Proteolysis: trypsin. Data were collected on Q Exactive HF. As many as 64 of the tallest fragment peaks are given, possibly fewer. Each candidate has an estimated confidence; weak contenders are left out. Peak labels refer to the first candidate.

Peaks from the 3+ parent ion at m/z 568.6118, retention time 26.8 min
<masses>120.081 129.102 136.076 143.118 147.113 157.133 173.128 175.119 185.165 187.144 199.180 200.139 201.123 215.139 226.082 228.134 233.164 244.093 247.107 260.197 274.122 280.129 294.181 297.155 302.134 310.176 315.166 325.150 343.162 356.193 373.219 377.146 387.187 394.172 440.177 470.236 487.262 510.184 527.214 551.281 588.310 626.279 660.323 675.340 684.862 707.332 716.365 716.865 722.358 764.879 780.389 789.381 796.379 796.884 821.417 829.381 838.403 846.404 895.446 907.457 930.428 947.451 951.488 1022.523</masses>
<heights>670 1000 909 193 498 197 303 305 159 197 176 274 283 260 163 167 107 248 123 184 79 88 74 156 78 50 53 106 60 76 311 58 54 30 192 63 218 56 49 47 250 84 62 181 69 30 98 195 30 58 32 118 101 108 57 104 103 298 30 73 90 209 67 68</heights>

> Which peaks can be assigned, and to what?
175.119 is y1, 373.219 is y3, 487.262 is y4, 588.310 is y5, 675.340 is y6, 789.381 is y7, 846.404 is y8, 947.451 is y9, 244.093 is b2, 343.162 is b3, 356.193 is y3-17, 470.236 is y4-17, 829.381 is y8-17, 930.428 is y9-17, 722.358 is y14-17(2+), 226.082 is b2-18, 325.150 is b3-18, 440.177 is b4-18, 626.279 is b6-18, 315.166 is a3, 302.134 is internal DVS

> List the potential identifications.
- ENVDVSITGNSTNPTR, probability 99%

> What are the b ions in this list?
b2 and b3.

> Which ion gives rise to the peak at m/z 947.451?
At m/z 947.451: y9, corresponding to the last 9 residues (TGNSTNPTR), charge 1+.